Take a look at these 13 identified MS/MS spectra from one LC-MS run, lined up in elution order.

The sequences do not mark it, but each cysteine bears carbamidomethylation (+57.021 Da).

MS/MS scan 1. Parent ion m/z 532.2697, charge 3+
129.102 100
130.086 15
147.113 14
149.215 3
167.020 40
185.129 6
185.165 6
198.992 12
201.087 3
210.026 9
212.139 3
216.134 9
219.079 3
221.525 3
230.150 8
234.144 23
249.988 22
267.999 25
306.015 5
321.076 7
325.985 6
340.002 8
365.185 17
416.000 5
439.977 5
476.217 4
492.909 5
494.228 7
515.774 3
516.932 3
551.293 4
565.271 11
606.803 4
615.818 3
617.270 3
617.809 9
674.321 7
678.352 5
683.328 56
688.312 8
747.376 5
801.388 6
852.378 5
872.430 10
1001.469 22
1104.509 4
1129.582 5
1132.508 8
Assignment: TKMEREAALAEMSK - 99%
Modifications: none
Share of listed intensity explained: 53%
Peak assignments: 147.11 y1 +K, 234.14 y2 +S, 365.19 y3 +M, 494.23 y4 +E, 678.35 y6 +LA, 617.81 y11²⁺, 683.33 y12²⁺ +M, 747.38 y13²⁺ +K, 230.15 b2 +TK, 515.77 b9²⁺, 551.29 b10²⁺ +A, 129.10 y1-H2O, 130.09 y1-NH3, 216.13 y2-H2O, 476.22 y4-H2O, 674.32 y12-H2O²⁺, 212.14 b2-H2O, 606.80 b11-H2O²⁺

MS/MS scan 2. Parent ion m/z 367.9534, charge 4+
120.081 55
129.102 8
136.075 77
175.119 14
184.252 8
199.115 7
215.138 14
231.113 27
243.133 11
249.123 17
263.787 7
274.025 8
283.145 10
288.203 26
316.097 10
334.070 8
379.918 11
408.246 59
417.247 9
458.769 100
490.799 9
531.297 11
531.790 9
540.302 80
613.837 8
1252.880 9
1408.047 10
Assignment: IEFYTGGKRELR - 99%
Modifications: none
Share of listed intensity explained: 76%
Peak assignments: 175.12 y1 +R, 288.20 y2 +L, 417.25 y3 +E, 408.25 y7²⁺, 458.77 y8²⁺ +T, 540.30 y9²⁺ +Y, 613.84 y10²⁺ +F, 243.13 b2 +IE, 531.30 y9-H2O²⁺, 531.79 y9-NH3²⁺, 215.14 a2, 120.08 imm F, 136.08 imm Y

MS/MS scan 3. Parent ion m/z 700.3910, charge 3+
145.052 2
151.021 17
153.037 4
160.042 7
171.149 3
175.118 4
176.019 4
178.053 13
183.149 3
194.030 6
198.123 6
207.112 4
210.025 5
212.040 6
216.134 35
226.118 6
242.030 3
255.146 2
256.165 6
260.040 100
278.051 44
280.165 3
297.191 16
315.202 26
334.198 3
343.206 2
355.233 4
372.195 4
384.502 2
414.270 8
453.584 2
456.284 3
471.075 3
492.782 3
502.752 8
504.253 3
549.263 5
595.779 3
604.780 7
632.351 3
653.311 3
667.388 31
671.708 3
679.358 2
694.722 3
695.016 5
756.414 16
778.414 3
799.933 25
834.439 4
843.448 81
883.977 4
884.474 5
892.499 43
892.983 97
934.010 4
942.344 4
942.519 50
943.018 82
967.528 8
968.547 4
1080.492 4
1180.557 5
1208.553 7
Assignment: SKVVSSGGNISVPVGRETLGR - 90%
Modifications: none
Share of listed intensity explained: 54%
Peak assignments: 175.12 y1 +R, 492.78 y9²⁺, 756.41 y15²⁺, 799.93 y16²⁺ +S, 843.45 y17²⁺ +S, 892.98 y18²⁺ +V, 942.52 y19²⁺ +V, 216.13 b2 +SK, 315.20 b3 +V, 414.27 b4 +V, 967.53 y9-NH3, 834.44 y17-H2O²⁺, 883.98 y18-H2O²⁺, 884.47 y18-NH3²⁺, 934.01 y19-NH3²⁺, 198.12 b2-H2O, 297.19 b3-H2O, 943.02 y19²⁺ 13C
Apparently also in the isolation window: RSPYKEMGMQPQPNLAPR (3+), giving 343.21 y3, 504.25 b4, 632.35 b5, 667.39 y6, 892.50 y8, 1080.49 b9, 1208.55 b10

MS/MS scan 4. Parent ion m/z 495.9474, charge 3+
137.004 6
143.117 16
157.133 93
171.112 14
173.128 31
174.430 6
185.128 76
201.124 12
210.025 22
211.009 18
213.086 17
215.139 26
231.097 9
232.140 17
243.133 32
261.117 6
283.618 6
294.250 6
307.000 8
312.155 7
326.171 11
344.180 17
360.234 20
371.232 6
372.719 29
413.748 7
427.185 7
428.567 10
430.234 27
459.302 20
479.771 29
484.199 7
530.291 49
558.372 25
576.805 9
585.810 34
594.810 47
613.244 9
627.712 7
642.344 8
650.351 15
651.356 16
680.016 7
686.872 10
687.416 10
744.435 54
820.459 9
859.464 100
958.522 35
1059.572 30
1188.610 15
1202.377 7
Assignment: IAIETVDGEVVKGR - 99%
Modifications: none
Share of listed intensity explained: 81%
Peak assignments: 232.14 y2 +GR, 360.23 y3 +K, 459.30 y4 +V, 558.37 y5 +V, 687.42 y6 +E, 744.44 y7 +G, 372.72 y7²⁺, 859.46 y8 +D, 430.23 y8²⁺, 958.52 y9 +V, 479.77 y9²⁺, 1059.57 y10 +T, 530.29 y10²⁺, 1188.61 y11 +E, 594.81 y11²⁺, 651.36 y12²⁺ +I, 686.87 y13²⁺ +A, 185.13 b2 +IA, 585.81 y11-H2O²⁺, 642.34 y12-H2O²⁺, 157.13 a2, 173.13 int TV-CO, 201.12 int TV, 213.09 int ET-H2O, 215.14 int IE-CO, 231.10 int ET, 243.13 int IE, 326.17 int IET-H2O, 344.18 int IET

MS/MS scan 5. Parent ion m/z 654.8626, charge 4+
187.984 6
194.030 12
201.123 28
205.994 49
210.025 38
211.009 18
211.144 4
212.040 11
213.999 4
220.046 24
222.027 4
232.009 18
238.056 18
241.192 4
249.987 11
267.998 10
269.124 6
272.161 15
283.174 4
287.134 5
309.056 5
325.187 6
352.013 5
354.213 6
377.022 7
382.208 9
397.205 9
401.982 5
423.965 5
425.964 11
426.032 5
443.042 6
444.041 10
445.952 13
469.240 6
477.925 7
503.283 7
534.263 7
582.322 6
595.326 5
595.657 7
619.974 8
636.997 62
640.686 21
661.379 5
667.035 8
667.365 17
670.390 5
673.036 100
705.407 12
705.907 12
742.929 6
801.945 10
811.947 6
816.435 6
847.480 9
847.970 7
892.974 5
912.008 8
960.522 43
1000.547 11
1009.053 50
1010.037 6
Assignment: SIAAGSLPPEANVAAVRPVPGKHYSK - 90%
Modifications: none
Share of listed intensity explained: 45%
Peak assignments: 397.21 y3 +YSK, 534.26 y4 +H, 816.44 y7 +PGK, 705.41 y13²⁺, 811.95 y15²⁺ +NV, 847.48 y16²⁺ +A, 912.01 y17²⁺ +E, 960.52 y18²⁺ +P, 640.69 y18³⁺, 1009.05 y19²⁺ +P, 673.04 y19³⁺, 201.12 b2 +SI, 272.16 b3 +A, 661.38 y12-NH3²⁺, 1000.55 y19-NH3²⁺, 325.19 b4-H2O, 382.21 b5-H2O, 469.24 b6-H2O, 582.32 b7-H2O, 211.14 int LP, 283.17 int PGK, 287.13 int AAGS, 705.91 y13²⁺ 13C

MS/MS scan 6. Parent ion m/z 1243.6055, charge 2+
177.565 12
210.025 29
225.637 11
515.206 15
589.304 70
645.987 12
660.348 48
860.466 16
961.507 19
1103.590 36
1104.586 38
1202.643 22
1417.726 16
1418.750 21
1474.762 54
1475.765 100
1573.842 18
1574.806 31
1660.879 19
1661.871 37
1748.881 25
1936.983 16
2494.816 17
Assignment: SSSTSTSTSSVGGSAVAATSIAPGPYR - 90%
Modifications: none
Share of listed intensity explained: 58%
Peak assignments: 589.30 y5, 660.35 y6 +A, 860.47 y8 +SI, 961.51 y9 +T, 1103.59 y11 +AA, 1202.64 y12 +V, 1417.73 y15 +GSA, 1474.76 y16 +G, 1573.84 y17 +V, 1660.88 y18 +S, 1104.59 y11 13C, 1661.87 y18 13C

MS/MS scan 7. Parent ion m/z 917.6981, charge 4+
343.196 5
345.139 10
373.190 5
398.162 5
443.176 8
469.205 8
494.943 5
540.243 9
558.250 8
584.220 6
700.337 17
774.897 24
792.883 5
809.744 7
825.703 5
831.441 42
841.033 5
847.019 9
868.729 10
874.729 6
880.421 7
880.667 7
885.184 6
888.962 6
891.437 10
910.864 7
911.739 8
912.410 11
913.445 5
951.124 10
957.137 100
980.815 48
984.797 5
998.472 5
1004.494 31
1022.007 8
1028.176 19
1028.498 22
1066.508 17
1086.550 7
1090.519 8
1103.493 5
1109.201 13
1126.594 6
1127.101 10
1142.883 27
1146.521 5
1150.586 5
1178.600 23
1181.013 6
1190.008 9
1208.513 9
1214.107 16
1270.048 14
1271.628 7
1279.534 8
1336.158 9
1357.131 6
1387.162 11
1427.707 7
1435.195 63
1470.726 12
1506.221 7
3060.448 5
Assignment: LQTGADAAAPTEDAGGAKEHDIPPRVLGNDYFQSR - 90%
Modifications: none
Share of listed intensity explained: 64%
Peak assignments: 700.34 y5, 774.90 y13²⁺, 831.44 y14²⁺ +I, 888.96 y15²⁺ +D, 1022.01 y17²⁺ +EH, 1178.60 y21²⁺, 1214.11 y22²⁺ +A, 809.74 y22³⁺, 1271.63 y23²⁺ +D, 1336.16 y24²⁺ +E, 1435.20 y26²⁺ +PT, 957.14 y26³⁺, 1470.73 y27²⁺ +A, 980.82 y27³⁺, 1506.22 y28²⁺ +A, 1004.49 y28³⁺, 1028.18 y29³⁺ +A, 1066.51 y30³⁺ +D, 1109.20 y32³⁺ +GA, 1142.88 y33³⁺ +T, 343.20 b3 +LQT, 373.19 y3-NH3, 913.45 prec-NH3⁴⁺, 345.14 int TGAD, 443.18 int PTED

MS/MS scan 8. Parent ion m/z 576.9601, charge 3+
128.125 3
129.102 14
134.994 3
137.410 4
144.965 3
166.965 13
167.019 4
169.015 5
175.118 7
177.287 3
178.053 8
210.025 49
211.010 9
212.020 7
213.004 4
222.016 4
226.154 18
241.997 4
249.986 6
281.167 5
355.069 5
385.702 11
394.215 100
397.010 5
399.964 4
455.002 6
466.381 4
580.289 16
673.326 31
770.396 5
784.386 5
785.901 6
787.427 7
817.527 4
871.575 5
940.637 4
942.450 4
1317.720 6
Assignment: TGPKWWADPERMVR - 90%
Modifications: none
Share of listed intensity explained: 53%
Peak assignments: 175.12 y1 +R, 281.17 y4²⁺ +RMV, 787.43 y6 +PE, 394.22 y6²⁺, 580.29 y9²⁺ +WAD, 673.33 y10²⁺ +W, 785.90 y12²⁺ +PK, 942.45 b8, 770.40 y6-NH3, 385.70 y6-NH3²⁺, 226.15 int PK

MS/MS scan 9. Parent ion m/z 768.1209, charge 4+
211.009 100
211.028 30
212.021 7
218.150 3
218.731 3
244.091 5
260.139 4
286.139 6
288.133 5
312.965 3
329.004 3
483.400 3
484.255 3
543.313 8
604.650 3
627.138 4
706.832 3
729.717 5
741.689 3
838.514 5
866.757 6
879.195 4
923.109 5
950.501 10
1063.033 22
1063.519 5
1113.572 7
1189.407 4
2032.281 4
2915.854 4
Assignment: SPTWMNEVPETRYDHLYGVNHPDIAK - 90%
Modifications: none
Share of listed intensity explained: 24%
Peak assignments: 218.15 y2 +AK, 543.31 y5 +PDI, 950.50 y9, 1113.57 y10 +Y, 1063.03 y18²⁺, 866.76 y22³⁺, 286.14 b3 +SPT, 484.26 int PETR

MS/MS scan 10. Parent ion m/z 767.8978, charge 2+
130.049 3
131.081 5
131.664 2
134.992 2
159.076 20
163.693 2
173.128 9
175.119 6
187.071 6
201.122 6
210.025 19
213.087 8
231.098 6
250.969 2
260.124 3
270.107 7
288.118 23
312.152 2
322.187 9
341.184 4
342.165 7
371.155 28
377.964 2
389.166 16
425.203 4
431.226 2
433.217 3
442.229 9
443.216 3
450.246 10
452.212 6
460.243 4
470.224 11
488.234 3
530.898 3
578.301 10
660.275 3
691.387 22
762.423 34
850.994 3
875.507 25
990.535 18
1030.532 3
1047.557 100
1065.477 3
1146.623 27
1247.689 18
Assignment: TGETVGDIALQQFR - 99%
Modifications: none
Share of listed intensity explained: 80%
Peak assignments: 175.12 y1 +R, 322.19 y2 +F, 450.25 y3 +Q, 578.30 y4 +Q, 691.39 y5 +L, 762.42 y6 +A, 875.51 y7 +I, 990.54 y8 +D, 1047.56 y9 +G, 1146.62 y10 +V, 159.08 b2 +TG, 288.12 b3 +E, 389.17 b4 +T, 488.23 b5 +V, 433.22 y3-NH3, 1030.53 y9-NH3, 270.11 b3-H2O, 371.16 b4-H2O, 470.22 b5-H2O, 131.08 a2, 260.12 a3, 173.13 int TV-CO, 187.07 int GE, 201.12 int TV, 213.09 int ET-H2O, 231.10 int ET

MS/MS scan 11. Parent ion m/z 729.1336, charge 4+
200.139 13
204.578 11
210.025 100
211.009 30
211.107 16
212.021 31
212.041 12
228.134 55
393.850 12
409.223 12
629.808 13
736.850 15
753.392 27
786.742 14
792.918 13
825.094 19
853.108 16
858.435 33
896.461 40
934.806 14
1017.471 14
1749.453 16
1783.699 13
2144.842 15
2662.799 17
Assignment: LNLTNTEGTKEKLAAAIQEHVQDAYR - 90%
Modifications: none
Share of listed intensity explained: 32%
Peak assignments: 409.22 y3 +AYR, 1017.47 y8, 629.81 y10²⁺ +IQ, 786.74 y21³⁺, 858.44 y23³⁺ +TN, 228.13 b2 +LN, 792.92 b15²⁺, 211.11 b2-NH3, 200.14 a2

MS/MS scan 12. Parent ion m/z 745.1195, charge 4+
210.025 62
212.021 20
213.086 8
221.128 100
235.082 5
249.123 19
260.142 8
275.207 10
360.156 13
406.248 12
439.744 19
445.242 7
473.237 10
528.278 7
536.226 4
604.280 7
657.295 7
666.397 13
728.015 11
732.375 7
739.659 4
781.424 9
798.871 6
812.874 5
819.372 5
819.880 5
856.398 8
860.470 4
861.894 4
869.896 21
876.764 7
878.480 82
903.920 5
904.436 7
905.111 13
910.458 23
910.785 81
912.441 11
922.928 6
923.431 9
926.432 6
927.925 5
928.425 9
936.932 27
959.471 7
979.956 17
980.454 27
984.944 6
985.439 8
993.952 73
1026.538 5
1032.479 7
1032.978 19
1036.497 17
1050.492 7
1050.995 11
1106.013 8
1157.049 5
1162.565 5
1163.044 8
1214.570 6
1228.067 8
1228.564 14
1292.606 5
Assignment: TFTGYPMREMRPGYGQNLPDFIMKK - 90%
Modifications: none
Share of listed intensity explained: 52%
Peak assignments: 275.21 y2 +KK, 406.25 y3 +M, 666.40 y5 +FI, 781.42 y6 +D, 878.48 y7 +P, 439.74 y7²⁺, 876.76 y22³⁺, 910.46 y23³⁺ +T, 959.47 y24³⁺ +F, 249.12 b2 +TF, 936.93 b16²⁺, 993.95 b17²⁺ +N, 1050.49 b18²⁺ +L, 860.47 y7-H2O, 927.93 b16-H2O²⁺, 928.43 b16-NH3²⁺, 984.94 b17-H2O²⁺, 985.44 b17-NH3²⁺, 221.13 a2, 213.09 int PD, 260.14 int MK, 360.16 int PDF, 473.24 int LPDF, 604.28 int PDFIM, 732.38 int PDFIMK, 1051.00 b18²⁺ 13C

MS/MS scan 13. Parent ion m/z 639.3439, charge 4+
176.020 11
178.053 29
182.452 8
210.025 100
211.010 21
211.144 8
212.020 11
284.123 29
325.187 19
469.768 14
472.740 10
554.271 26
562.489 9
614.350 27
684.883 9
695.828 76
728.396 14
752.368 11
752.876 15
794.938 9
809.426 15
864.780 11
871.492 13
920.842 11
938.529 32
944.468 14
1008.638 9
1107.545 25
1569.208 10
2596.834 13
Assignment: FLTRTGHMYPADILPLNPEAVAK - 90%
Modifications: none
Share of listed intensity explained: 52%
Peak assignments: 614.35 y6, 728.40 y7 +N, 938.53 y9 +PL, 469.77 y9²⁺, 944.47 b8, 472.74 b8²⁺, 1107.55 b9 +Y, 554.27 b9²⁺, 695.83 b12²⁺ +PAD, 752.37 b13²⁺ +I, 211.14 int LP, 284.12 int PAD, 325.19 int PLN, 752.88 b13²⁺ 13C

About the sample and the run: Species in the dataset: Leishmania tarentolae and Trypanosoma cruzi cruzi. Peptides were produced with trypsin as the protease. Data acquired on Q Exactive.